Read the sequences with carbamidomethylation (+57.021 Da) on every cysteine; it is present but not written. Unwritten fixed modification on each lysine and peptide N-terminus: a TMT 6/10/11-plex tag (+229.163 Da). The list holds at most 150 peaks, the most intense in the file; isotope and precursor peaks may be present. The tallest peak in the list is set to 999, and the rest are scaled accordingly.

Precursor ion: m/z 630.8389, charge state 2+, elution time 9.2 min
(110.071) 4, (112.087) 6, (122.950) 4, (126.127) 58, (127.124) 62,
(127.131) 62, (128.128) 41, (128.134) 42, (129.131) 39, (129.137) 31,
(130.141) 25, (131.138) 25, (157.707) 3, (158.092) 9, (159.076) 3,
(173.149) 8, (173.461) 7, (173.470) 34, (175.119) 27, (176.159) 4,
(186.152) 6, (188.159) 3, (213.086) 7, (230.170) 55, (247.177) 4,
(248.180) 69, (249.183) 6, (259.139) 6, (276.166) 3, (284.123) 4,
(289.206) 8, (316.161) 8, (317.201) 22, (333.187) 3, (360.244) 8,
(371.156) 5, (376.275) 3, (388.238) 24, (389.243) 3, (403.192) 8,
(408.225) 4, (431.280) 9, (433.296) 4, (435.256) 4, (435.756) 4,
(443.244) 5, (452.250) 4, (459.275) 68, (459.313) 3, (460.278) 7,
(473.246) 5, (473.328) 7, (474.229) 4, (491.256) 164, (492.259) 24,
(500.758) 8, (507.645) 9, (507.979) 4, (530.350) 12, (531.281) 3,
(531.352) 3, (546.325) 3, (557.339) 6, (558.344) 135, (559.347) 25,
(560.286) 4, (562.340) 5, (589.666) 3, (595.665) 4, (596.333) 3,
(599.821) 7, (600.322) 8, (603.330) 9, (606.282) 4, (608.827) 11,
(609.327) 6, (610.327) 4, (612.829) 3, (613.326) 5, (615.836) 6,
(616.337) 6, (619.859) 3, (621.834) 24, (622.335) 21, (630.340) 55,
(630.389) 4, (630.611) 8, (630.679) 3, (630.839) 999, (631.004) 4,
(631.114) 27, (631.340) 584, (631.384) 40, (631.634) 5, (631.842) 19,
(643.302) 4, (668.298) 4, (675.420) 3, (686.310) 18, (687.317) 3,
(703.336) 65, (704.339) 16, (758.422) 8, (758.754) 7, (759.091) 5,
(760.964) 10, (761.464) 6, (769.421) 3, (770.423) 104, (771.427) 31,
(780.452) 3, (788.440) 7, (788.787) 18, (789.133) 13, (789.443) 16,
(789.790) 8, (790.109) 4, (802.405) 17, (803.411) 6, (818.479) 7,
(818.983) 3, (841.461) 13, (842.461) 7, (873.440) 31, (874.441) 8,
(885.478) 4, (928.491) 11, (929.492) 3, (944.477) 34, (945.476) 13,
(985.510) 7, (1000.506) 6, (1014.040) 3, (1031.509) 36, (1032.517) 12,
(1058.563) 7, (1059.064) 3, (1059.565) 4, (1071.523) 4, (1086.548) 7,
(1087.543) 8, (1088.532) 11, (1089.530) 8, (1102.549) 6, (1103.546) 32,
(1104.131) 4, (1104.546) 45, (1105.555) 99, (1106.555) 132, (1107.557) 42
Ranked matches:
1. SAAVPN[Deamidated]ASGTR (confidence 99%)
Modifications: deamidation on N6 | Chemical formula: C49[13C]4H90N15[15N]O19 | Calculated mass: 1259.6673 Da | Precursor error: -3.2 ppm | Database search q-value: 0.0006 | Protein: Chromatin modification-related protein EAF6 (CTHT_0056650, G0SCB7) | Position in protein: 217-227 | Organism: Chaetomium thermophilum | Stretches of unproven order: none
Ion assignments:
- y1, 175.12
- y2, 276.17
- y3, 333.19
- y5, 491.26
- y6, 606.28
- y7, 703.34
- y8, 802.41
- y9, 873.44
- y10, 944.48
- b1, 317.20
- b2, 388.24
- b3, 459.28
- b4, 558.34
- b6, 770.42
- b7, 841.46
- b8, 928.49
- b9, 985.51
- y1-NH3, 158.09
- y2-NH3, 259.14
- y3-NH3, 316.16
- y4-NH3, 403.19
- y5-H2O, 473.25
- y5-NH3, 474.23
- y7-NH3, 686.31
- a1, 289.21
- a2, 360.24
- a3, 431.28
- a4, 530.35
- precursor-H2O(2+), 621.83
- precursor(2+), 630.84
- internal AS, 159.08
- internal PN[Deamidated], 213.09
- internal PN[Deamidated]A, 284.12
- internal PN[Deamidated]AS, 371.16
- imm R-NH3, 112.09
- intact tag, 230.17
- reporter, 126.13
- reporter, 127.12
- reporter, 127.13
- reporter, 128.13
- reporter, 128.13
- reporter, 129.13
- reporter, 129.14
- reporter, 130.14
- reporter, 131.14
- b2+i, 389.24
- b3+i, 460.28
- y5+i, 492.26
- a4+i, 531.35
- b4+i, 559.35
- precursor-H2O(2+)+i, 622.34
- precursor(2+)+i, 631.34
- precursor(2+)+2i, 631.84
- y7-NH3+i, 687.32
- y7+i, 704.34
- b6+i, 771.43
- y8+i, 803.41
- b7+i, 842.46
- y9+i, 874.44
- b8+i, 929.49
- y10+i, 945.48

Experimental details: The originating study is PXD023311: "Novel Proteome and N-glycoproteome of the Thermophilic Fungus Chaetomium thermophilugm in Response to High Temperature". The sample material stems from Thermochaetoides thermophila. Sample conditions: strain: CGMCC 3.17990; material: mycelium; medium: CCM medium; time: 3 days growth; temperature: 30, 50 and 55 °C mixed in one TMT set; fraction: 13. The protease used was trypsin. Instrument used: Q Exactive Plus. Fragmentation used: HCD.